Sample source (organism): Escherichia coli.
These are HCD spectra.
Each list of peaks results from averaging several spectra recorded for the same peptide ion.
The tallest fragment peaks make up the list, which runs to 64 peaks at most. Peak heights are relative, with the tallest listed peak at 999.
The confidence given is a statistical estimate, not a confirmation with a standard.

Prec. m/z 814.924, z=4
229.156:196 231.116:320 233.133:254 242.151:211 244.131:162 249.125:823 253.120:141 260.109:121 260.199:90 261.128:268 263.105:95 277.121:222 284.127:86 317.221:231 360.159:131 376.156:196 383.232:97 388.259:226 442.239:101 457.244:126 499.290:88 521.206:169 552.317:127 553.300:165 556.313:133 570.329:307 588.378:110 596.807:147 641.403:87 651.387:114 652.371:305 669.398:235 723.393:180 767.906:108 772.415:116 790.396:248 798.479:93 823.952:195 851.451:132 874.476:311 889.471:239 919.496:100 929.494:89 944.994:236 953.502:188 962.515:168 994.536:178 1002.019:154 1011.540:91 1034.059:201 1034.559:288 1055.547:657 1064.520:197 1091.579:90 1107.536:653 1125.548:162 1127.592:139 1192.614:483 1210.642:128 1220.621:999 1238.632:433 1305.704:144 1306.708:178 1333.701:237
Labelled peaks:
  253.120 y2
  1055.547 y9
  1192.614 y10
  596.807 y10^2+
  1305.704 y11
  823.952 y14^2+
  889.471 y15^2+
  953.502 y16^2+
  277.121 b2
  1125.548 b9
  1238.632 b10
  944.994 y16-NH3^2+
  521.206 b4-H2O
  790.396 b6-H2O
  1107.536 b9-H2O
  1220.621 b10-H2O
  1333.701 b11-H2O
  249.125 a2
  1210.642 a10
  233.133 internal-PY-CO
  242.151 internal-IQ
  244.131 internal-TAA
  260.109 internal-QM
  261.128 internal-PY
  263.105 internal-FD
  360.159 internal-MLD
  1306.708 y11 isotope
Suggested sequence: EFFDLRPYGLIQMLDLLHPIYKETAAY
Certainty: probable, 90%
Formula: C155H230N34O41S
Explained intensity: 57%
Bonds covered: 10 of 26
Residues the ladder does not order: E1-F2, F3-G9, L14-L16, P19-A25, A26-Y27